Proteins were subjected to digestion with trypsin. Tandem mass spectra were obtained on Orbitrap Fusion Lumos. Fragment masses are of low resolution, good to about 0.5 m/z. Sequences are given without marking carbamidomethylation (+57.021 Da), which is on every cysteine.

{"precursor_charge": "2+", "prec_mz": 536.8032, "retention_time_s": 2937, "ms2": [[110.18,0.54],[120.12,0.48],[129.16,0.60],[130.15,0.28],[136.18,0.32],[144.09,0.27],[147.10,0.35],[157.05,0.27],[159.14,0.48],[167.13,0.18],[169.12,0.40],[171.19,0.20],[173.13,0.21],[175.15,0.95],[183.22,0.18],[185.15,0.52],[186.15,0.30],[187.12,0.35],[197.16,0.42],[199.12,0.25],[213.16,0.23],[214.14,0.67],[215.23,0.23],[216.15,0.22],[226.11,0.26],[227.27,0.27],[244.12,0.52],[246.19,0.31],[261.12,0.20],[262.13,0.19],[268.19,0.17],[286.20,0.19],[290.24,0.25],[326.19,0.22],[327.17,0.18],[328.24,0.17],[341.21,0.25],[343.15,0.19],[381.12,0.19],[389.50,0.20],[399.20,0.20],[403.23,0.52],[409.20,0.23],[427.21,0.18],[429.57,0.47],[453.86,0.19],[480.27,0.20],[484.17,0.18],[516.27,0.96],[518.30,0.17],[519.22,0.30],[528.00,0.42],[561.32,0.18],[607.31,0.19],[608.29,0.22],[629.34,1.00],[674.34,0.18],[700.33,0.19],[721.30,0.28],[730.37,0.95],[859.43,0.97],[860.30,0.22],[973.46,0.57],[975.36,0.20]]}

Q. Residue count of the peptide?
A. A total of 9 residues.

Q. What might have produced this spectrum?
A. VNETLLIDR
Chance of being right: 99%

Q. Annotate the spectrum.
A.
y5: 629.34
y7: 859.43
y4: 516.27
y1: 175.15
y6: 730.37
b2: 214.14
y8: 973.46
y3: 403.23
p-H2O²⁺: 528.00
y1-H2O: 157.05
y2: 290.24
y7 13C: 860.30
b3: 343.15
b4-NH3: 427.21

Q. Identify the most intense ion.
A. m/z 629.34 corresponds to y5, i.e. the last 5 residues (LLIDR), charge 1+.